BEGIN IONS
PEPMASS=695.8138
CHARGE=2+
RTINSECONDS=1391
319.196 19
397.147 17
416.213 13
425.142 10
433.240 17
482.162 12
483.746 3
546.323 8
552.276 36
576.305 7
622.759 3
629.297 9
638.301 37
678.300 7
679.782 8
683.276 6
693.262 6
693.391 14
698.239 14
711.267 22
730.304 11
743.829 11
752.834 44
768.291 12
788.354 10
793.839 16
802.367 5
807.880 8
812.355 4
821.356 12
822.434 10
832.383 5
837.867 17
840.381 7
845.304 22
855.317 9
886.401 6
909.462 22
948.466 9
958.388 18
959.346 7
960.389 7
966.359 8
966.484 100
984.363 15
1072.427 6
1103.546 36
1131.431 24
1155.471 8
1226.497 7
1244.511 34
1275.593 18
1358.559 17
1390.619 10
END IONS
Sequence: DGDHGSEFLNTAK
How sure: 99%
Modified residues: none
Formula: C58H87N17O23
Monoisotopic mass: 1389.6161 Da
Precursor error: -2.2 ppm
Share of listed intensity explained: 61%
Backbone bonds with an ion: 10 of 12
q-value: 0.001
Neutral mass: 1389.613 Da
Annotated peaks: 966.484 -> y9; 638.301 -> y12²⁺; 1103.546 -> y10; 552.276 -> y10²⁺; 1244.511 -> b12; 845.304 -> b8; 909.462 -> y8; 319.196 -> y3; 958.388 -> b9; 1275.593 -> y12; 433.240 -> y4; 397.147 -> a4; 698.239 -> b7; 693.391 -> y6; 416.213 -> y4-NH3; 482.162 -> b5; 425.142 -> b4; 1390.619 -> parent; 822.434 -> y7; 629.297 -> y12-H2O²⁺; 546.323 -> y5; 1155.471 -> b11-H2O; 1226.497 -> b12-H2O; 1072.427 -> b10; 622.759 -> b12²⁺; 483.746 -> y9²⁺

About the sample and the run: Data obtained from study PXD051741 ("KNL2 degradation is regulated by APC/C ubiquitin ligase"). The sample under study is from Arabidopsis thaliana. Recorded for this sample: extract: IgG bead affinity purification, in-gel tryptic digest. Protease: trypsin. What were the spectra measured on? maXis.